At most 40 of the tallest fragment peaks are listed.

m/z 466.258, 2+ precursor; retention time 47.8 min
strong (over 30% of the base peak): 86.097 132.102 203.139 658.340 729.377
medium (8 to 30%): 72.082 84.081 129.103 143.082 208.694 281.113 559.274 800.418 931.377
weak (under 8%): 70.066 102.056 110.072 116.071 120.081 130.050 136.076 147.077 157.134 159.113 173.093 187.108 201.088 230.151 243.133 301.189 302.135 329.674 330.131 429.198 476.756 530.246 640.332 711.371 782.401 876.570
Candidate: KTAEEVAAL
Estimated probability: 0.99
Calculated monoisotopic mass: 930.5022 Da; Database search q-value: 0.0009; Organism: Homo sapiens; Neutral mass: 930.501 Da; Stretches of unproven order: K1-T2
Annotated peaks: 132.102 is y1 +L, 203.139 is y2 +A, 230.151 is b2 +KT, 301.189 is b3 +A, 559.274 is b5 +EE, 658.340 is b6 +V, 329.674 is b6++, 729.377 is b7 +A, 800.418 is b8 +A, 640.332 is b6-H2O, 711.371 is b7-H2O, 782.401 is b8-H2O, 143.082 is int. AA, 173.093 is int. TA, 201.088 is int. AE, 302.135 is int. TAE, 330.131 is int. AEE, 429.198 is int. AEEV, 72.082 is immonium V, 84.081 is immonium K-NH3, 86.097 is immonium L/I, 102.056 is immonium E

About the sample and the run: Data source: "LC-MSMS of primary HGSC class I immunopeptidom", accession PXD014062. Sample origin: Homo sapiens. Sample details: material: ovarian tumor tissue; clinical group: high-grade serous ovarian carcinoma; extract: MHC class I immunoprecipitated peptides (W6/32). Keep in mind that nobody digested this sample with a protease before measuring it. Tandem mass spectra were obtained on Q Exactive HF.